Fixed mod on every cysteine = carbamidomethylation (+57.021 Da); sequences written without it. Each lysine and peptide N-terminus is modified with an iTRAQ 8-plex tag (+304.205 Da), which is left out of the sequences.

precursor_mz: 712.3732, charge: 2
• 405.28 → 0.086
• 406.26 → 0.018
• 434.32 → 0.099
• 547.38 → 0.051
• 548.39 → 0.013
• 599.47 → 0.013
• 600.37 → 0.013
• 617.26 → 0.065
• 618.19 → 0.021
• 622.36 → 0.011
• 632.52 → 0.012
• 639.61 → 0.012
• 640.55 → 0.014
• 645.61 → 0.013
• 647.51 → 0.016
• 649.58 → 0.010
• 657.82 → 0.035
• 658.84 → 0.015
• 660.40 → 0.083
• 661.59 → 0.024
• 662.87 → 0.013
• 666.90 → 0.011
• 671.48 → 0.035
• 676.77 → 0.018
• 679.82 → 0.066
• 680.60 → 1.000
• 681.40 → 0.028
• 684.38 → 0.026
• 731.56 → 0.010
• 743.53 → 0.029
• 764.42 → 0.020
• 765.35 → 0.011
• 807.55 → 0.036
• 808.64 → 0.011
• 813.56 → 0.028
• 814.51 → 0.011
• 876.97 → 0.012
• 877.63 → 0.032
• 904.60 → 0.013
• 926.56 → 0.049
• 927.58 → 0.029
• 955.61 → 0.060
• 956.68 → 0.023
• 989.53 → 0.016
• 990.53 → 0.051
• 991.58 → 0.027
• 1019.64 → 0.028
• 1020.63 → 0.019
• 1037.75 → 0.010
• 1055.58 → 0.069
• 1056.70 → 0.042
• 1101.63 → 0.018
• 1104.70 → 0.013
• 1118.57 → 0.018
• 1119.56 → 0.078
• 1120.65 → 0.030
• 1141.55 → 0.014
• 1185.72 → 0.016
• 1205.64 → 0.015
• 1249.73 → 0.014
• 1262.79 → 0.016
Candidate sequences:
  ELLM(ox)PDTER (confidence 0.99)
Mods: oxidation on M4; Calculated monoisotopic mass: 1422.7331 Da; Error: -0.9 ppm; Matched intensity: 23%; Bond coverage: 6 of 8; Neutral mass: 1422.732 Da
Peak assignments: 434.32 -> b1, 405.28 -> y3, 660.40 -> b3, 617.26 -> y5, 547.38 -> b2, 990.53 -> y8, 807.55 -> b4, 1120.65 -> b7, 1019.64 -> b6, 661.59 -> b3 isotope, 618.19 -> y5 isotope, 1020.63 -> b6 isotope, 548.39 -> b2 isotope, 808.64 -> b4 isotope

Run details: The sample derives from Rattus rattus. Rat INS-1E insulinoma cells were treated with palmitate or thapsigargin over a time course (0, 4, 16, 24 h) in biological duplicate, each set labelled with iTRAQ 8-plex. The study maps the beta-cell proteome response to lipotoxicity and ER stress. Experimental condition: material: INS-1E insulinoma cells; strain: INS-1E. Cleaved with trypsin. These are CID spectra acquired on LTQ Orbitrap Velos. Low-resolution MS/MS; allow 0.5 m/z on fragment masses.